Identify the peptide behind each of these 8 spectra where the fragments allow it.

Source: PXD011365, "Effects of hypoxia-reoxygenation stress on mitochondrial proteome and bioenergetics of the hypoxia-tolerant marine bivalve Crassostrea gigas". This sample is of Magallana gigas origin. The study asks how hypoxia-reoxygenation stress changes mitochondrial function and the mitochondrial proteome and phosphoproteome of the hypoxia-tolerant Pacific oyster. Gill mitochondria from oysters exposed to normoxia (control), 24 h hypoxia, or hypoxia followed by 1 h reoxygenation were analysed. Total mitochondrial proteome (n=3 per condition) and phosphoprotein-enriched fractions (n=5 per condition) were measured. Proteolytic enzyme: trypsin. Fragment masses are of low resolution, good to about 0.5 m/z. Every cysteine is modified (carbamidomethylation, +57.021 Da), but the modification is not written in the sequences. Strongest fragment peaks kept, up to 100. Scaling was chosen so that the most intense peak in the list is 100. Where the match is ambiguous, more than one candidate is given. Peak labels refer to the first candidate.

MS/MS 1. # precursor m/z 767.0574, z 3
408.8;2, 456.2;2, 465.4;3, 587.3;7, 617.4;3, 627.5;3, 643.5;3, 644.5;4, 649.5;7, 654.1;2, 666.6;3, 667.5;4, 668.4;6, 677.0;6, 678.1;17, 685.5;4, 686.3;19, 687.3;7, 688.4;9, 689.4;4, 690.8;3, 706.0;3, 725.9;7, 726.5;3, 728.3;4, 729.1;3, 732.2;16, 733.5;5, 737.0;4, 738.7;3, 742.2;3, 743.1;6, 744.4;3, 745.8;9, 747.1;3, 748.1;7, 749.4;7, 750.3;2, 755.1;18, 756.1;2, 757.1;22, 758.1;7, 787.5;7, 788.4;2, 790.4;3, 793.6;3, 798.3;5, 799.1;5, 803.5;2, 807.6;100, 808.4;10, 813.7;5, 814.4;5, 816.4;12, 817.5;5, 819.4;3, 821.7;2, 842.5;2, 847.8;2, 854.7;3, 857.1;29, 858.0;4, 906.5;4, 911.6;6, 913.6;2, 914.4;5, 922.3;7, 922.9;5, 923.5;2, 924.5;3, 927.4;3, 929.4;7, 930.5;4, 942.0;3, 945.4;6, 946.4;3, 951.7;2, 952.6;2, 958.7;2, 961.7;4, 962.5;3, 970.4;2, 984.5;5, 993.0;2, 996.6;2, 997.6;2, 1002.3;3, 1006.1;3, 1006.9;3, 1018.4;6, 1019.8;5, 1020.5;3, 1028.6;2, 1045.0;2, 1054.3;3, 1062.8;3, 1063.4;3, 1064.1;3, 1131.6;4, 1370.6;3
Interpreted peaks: 617.4 y5, 688.4 y6 +A, 816.4 y7 +Q, 929.4 y8 +I, 1028.6 y9 +V, 678.1 y13++, 757.1 y15++ +GT, 807.6 y16++ +T, 857.1 y17++ +V, 456.2 b5, 587.3 b6 +M, 686.3 b7 +V, 787.5 b8 +T, 945.4 b10 +GT, 1370.6 b15, 927.4 b10-H2O, 687.3 b7 M+1, 689.4 y6 M+1, 788.4 b8 M+1, 817.5 y7 M+1, 930.5 y8 M+1, 946.4 b10 M+1
Proposed peptides:
1) GVDLAMVTGTGPN[+0.9840]GVIQADDVLR (near certain, 99%)
Measured neutral mass: 2298.150 Da
Order taken from the database: G1-A5, G9-T10, G11-G14, D19-R23

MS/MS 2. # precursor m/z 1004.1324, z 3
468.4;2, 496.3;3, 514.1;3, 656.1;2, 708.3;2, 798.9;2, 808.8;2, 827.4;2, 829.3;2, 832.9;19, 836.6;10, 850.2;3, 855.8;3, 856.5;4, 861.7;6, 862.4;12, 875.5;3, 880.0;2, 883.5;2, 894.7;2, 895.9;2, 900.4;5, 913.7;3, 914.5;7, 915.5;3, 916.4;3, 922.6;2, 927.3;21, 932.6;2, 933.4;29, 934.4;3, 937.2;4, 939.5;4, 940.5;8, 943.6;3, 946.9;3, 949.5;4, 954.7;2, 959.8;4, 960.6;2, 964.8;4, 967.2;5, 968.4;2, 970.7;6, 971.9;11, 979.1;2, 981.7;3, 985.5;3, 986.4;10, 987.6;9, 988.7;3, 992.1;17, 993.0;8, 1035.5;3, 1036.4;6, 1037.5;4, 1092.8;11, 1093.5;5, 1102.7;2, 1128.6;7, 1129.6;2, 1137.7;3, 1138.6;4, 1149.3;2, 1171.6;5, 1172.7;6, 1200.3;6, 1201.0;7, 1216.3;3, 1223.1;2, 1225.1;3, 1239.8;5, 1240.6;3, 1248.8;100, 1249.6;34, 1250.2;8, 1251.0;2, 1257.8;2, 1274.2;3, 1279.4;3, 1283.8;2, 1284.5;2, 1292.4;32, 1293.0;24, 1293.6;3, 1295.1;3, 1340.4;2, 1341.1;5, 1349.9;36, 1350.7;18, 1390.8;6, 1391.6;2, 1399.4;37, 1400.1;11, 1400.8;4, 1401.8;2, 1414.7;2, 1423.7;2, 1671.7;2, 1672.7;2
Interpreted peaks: 708.3 y6, 949.5 y8 +IQ, 1137.7 y10 +TS, 1671.7 y14, 914.5 y15++ +R, 971.9 y16++ +N[+0.9840], 1092.8 y18++ +NQ, 1128.6 y19++ +A, 1248.8 y22++ +PGS, 1292.4 y23++ +S, 862.4 y23+++, 1349.9 y24++ +D, 1399.4 y25++ +V, 940.5 b10, 1274.2 b23++, 496.3 b5-H2O, 836.6 y14++ or y7, 1672.7 y14 M+1
Proposed peptides:
1) VLVDSPGSANQN[+0.9840]RPNCYTSIQEDTSEK (toss-up, 50%)
2) VLVDSPGSANQNRPN[+0.9840]CYTSIQEDTSEK (long shot, 20%)
3) VLVDSPGSAN[+0.9840]QNRPNCYTSIQEDTSEK (long shot, 5%)
4) VLVDSPGSANQNRPNCYTSIQEDTSEK as its M+1 isotope (long shot, 5%)
A deamidated peptide is hard to tell from a heavier isotope of the unmodified one.
Measured neutral mass: 3009.375 Da

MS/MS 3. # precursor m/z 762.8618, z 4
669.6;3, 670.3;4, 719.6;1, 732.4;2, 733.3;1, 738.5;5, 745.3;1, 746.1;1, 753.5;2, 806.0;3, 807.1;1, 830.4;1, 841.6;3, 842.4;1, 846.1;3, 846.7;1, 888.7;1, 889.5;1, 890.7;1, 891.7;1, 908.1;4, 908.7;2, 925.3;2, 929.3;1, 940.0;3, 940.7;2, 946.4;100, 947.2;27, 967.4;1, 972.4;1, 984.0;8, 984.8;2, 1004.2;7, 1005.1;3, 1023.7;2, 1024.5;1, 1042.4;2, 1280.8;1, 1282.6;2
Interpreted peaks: 732.4 y12++, 806.0 y13++ +F, 841.6 y14++ +A, 1004.2 y17++ +PEV, 946.4 y24+++, 984.0 y25+++ +L, 1042.4 b9
Proposed peptides:
1) VLN[+0.9840]GEYDHIPEVAFYM[+15.9949]VGHIEEVDQK (very likely, 85%)
Measured neutral mass: 3047.418 Da
Order taken from the database: N3-I9, P10-V12, Y15-K26

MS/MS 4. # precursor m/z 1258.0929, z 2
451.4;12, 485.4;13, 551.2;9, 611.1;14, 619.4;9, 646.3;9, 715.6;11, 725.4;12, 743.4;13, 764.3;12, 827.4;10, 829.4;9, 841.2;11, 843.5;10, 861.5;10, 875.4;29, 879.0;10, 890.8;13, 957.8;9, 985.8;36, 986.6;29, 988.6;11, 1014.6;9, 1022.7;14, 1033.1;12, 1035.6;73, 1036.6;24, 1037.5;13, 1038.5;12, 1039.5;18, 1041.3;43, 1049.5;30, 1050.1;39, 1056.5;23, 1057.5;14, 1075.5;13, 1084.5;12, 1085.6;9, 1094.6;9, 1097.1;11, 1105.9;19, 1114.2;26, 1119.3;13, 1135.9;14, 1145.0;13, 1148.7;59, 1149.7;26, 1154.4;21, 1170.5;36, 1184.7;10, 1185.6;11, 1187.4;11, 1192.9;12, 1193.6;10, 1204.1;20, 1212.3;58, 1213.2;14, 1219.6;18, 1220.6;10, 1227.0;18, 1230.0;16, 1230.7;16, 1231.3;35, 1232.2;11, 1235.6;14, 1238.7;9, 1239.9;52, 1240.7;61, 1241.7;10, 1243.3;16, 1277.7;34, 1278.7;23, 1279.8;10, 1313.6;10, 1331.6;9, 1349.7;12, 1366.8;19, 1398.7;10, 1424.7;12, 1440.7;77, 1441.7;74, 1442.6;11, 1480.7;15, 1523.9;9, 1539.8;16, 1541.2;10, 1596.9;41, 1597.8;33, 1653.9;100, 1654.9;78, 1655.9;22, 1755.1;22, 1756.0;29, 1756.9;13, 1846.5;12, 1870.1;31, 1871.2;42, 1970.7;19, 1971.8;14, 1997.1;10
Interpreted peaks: 485.4 y4, 715.6 y6 +TE, 875.4 y7 +C, 1035.6 y8 +C, 1148.7 y9 +I, 1277.7 y10 +E, 1440.7 y11 +Y, 1539.8 y12 +V, 1596.9 y13 +G, 1653.9 y14 +G, 1755.1 y15 +T, 985.8 y17++ +TN, 1114.2 y19++ +EQ, 1170.5 y20++ +L, 646.3 b6, 861.5 b8 +NT, 1366.8 b13, 743.4 b7-NH3, 843.5 b8-H2O, 1056.5 b11-H2O, 1219.6 b12-H2O, 1349.7 b13-NH3, 1036.6 y8 M+1, 1149.7 y9 M+1, 1220.6 b12-H2O M+1, 1278.7 y10 M+1, 1441.7 y11 M+1, 1597.8 y13 M+1, 1654.9 y14 M+1, 1756.0 y15 M+1
Proposed peptides:
1) SSLEQTNTGGVYEICCTEKPLK as its M+1 isotope (likely, 70%)
2) SSLEQTN[+0.9840]TGGVYEICCTEKPLK (long shot, 5%)
A deamidated peptide is hard to tell from a heavier isotope of the unmodified one.
Measured neutral mass: 2514.171 Da (M+1 peak)

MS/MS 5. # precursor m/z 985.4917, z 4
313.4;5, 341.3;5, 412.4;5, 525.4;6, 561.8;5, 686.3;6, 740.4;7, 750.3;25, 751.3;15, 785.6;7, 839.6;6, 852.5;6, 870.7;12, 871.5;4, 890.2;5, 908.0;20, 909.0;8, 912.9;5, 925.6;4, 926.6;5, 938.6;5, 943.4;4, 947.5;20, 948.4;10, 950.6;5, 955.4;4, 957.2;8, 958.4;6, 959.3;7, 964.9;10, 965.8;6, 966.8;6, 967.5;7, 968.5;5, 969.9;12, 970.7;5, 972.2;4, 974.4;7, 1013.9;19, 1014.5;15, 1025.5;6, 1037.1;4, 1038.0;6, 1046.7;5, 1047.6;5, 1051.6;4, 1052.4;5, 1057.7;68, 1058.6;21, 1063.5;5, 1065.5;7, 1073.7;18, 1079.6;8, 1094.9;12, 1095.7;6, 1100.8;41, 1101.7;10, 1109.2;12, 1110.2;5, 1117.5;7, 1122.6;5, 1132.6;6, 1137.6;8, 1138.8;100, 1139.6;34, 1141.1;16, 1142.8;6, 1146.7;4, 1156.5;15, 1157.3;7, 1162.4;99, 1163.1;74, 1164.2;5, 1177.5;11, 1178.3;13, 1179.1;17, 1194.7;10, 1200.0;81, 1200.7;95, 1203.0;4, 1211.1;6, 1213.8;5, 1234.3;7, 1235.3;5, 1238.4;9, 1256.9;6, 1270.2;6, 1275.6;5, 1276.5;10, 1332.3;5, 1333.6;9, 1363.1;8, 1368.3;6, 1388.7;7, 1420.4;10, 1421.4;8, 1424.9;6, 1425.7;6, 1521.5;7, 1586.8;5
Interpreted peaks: 750.3 y6, 1122.6 y9 +KED, 1073.7 y19++, 1109.2 y20++ +A, 1177.5 y21++ +H, 1234.3 y22++ +L, 870.7 y24+++ +AA, 1420.4 y26++ +DD, 947.5 y26+++, 1013.9 y28+++ +TV, 1057.7 y29+++ +M, 1100.8 y30+++ +E, 1138.8 y31+++ +N, 1162.4 y32+++ +A, 1200.0 y33+++ +L, 341.3 b4, 525.4 b6 +LA, 1137.6 b23++, 1194.7 b24++ +N, 1333.6 y11-NH3, 751.3 y6 M+1
Proposed peptides:
1) IGGILANEMTVDDAALHAAIIAINEAIDKEDPEETM[+15.9949]K as its M+1 isotope (very likely, 85%)
Measured neutral mass: 3937.938 Da (M+1 peak)
Order taken from the database: I1-I4, T10-V11, A19-I23, E25-D28, K29-D31, P32-K37

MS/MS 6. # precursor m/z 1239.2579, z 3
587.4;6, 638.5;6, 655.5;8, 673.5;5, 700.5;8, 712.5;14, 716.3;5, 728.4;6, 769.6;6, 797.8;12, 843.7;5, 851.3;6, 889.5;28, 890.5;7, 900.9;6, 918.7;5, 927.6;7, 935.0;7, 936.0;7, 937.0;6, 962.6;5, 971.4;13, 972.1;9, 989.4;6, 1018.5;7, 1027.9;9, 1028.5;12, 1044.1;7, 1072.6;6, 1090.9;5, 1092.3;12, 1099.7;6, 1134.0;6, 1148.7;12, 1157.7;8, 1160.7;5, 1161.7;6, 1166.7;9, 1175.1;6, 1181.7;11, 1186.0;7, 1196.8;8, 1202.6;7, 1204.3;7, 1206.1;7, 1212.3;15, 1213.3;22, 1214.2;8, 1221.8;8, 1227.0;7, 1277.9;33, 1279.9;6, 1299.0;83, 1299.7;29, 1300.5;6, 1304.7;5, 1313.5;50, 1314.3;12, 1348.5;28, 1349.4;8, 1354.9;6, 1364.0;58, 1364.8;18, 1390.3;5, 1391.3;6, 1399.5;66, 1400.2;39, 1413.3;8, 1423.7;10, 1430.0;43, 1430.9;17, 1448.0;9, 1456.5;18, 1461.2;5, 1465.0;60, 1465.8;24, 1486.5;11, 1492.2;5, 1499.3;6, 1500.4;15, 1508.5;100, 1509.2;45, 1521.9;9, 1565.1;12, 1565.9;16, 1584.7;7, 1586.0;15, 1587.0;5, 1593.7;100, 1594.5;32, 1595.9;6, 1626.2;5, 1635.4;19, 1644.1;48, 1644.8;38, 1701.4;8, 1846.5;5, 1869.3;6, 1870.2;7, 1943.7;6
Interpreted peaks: 889.5 y7, 1018.5 y8 +E, 1181.7 y9 +Y, 1423.7 y12 +GGQ, 712.5 y12++, 1593.7 y14 +GL, 1027.9 y18++, 1092.3 y19++ +Q[+0.9840], 1277.9 y22++ +EEL, 1313.5 y23++ +A, 1364.0 y24++ +T, 1399.5 y25++ +A, 1465.0 y26++ +M, 1508.5 y27++ +S, 1565.1 y28++ +L, 1644.1 y30++ +TG, 587.4 b6, 700.5 b7 +L, 989.4 b10 +SMA, 1161.7 b12 +TA, 1348.5 y11-H2O, 1635.4 y30-H2O++, 1072.6 b11-H2O, 1166.7 b23-H2O++ or y32-H2O+++, 890.5 y7 M+1, 1349.4 y11-H2O M+1, 1594.5 y14 M+1
Proposed peptides:
1) ISDITGLSMATAEELQ[+0.9840]IANYGLGGQYEPHFDFAR (long shot, 30%)
2) ISDITGLSMATAEELQIANYGLGGQ[+0.9840]YEPHFDFAR (long shot, 25%)
3) ISDITGLSMATAEELQIAN[+0.9840]YGLGGQYEPHFDFAR (long shot, 20%)
The site of the modification is ambiguous.
Measured neutral mass: 3714.752 Da

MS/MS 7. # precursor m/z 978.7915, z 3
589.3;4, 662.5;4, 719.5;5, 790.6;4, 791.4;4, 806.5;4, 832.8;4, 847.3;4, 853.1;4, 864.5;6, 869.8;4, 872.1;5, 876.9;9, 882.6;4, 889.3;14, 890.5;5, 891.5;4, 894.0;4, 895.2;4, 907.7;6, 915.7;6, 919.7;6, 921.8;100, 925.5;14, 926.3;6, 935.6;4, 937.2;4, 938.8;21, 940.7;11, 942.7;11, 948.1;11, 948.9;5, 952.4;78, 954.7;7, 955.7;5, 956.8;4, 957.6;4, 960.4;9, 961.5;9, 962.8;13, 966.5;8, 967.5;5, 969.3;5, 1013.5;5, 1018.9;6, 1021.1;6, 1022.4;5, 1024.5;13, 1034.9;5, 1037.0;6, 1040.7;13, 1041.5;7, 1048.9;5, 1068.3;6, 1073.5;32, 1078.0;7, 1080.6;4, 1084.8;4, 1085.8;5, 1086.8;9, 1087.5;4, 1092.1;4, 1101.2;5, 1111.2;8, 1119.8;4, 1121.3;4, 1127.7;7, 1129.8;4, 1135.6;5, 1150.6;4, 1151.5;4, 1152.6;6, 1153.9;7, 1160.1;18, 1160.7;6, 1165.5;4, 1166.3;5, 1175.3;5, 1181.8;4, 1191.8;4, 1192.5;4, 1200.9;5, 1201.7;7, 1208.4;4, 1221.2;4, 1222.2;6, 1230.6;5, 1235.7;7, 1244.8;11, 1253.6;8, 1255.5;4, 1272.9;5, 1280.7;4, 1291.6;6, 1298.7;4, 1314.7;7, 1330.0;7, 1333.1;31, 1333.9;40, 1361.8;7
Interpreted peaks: 662.5 y6, 1152.6 y10, 1253.6 y11 +T, 966.5 b9, 1086.8 b19++, 1244.8 b22++ +VES, 948.1 b17-H2O++, 967.5 b9 M+1
Proposed peptides:
1) GSVHILETEYLGSMYTMMEVESGLEK as its M+1 isotope (near certain, 99%)
Measured neutral mass: 2933.353 Da (M+1 peak)
Order taken from the database: G1-E9, Y10-Y15, M17-E19, E21-S22, G23-K26

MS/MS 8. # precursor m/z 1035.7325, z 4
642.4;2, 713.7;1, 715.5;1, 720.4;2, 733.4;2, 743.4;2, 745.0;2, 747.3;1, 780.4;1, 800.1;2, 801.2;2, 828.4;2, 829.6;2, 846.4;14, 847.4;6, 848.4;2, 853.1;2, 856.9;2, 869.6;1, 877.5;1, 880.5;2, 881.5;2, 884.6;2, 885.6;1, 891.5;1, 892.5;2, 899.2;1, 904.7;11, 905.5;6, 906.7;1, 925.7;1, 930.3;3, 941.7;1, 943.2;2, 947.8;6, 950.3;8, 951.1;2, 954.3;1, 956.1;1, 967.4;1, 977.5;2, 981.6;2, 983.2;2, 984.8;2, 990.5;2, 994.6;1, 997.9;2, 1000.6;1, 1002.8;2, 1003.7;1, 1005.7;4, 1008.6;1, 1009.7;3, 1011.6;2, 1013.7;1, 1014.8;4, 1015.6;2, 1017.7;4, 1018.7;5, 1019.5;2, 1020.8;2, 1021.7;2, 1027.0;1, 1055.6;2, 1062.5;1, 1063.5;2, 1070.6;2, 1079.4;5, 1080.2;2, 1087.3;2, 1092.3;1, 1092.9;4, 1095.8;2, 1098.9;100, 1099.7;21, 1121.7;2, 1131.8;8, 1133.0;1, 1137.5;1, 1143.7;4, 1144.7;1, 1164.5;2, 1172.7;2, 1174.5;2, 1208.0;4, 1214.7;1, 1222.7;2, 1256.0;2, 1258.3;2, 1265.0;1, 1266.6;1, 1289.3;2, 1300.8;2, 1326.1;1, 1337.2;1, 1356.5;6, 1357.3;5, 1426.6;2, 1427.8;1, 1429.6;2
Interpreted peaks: 950.3 y18++, 1014.8 y19++ +E, 904.7 y25+++, 1098.9 y30+++, 1131.8 y31+++ +V, 846.4 b7, 847.4 b7 M+1
Proposed peptides:
1) EMIDEEVPVEQEPEAQEEEPQNAGEPKPFSWAALASK as its M+1 isotope (likely, 70%)
2) EMIDEEVPVEQEPEAQEEEPQN[+0.9840]AGEPKPFSWAALASK (long shot, 10%)
A deamidated peptide is hard to tell from a heavier isotope of the unmodified one.
Measured neutral mass: 4138.901 Da (M+1 peak)